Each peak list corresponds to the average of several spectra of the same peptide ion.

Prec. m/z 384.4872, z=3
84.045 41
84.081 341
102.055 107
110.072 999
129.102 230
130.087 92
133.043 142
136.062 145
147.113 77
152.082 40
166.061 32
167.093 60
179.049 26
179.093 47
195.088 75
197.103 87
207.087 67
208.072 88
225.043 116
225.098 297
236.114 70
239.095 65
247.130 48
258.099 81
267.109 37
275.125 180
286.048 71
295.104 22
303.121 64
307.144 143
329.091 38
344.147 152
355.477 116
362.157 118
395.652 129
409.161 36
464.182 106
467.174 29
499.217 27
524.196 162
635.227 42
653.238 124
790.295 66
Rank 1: SHHHEGC[Carbamidomethyl]C[Carbamidomethyl]K
P(correct): 0.99
Mods: carbamidomethylation on C7 and carbamidomethylation on C8; Molecular formula: C44H66N18O15S2; Calculated mass: 1150.4396 Da; Bond coverage: 8 of 8; From protein: Transcriptional regulator YqjI (yqjI, P64588); Protein positions: 2-10; Order not fixed by the main ion series: none
Annotated peaks: immonium E-H2O 84.045 | immonium K-NH3 84.081 | immonium E 102.055 | immonium H 110.072 | y1-H2O 129.102 | y1-NH3 130.087 | immonium C(cam) 133.043 | y1 147.113 | a2 197.103 | b2-H2O 207.087 | b2 225.098 | int(HH-CO) 247.130 | int(HE) 267.109 | int(HH) 275.125 | y2 307.144 | b3-H2O 344.147 | y8³⁺ 355.477 | b3 362.157 | y6²⁺ 395.652 | y7²⁺ 464.182 | y3 467.174 | b4 499.217 | y4 524.196 | y5-H2O 635.227 | y5 653.238 | y6 790.295

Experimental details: The sample was obtained from Escherichia coli. Fragmentation was carried out by HCD.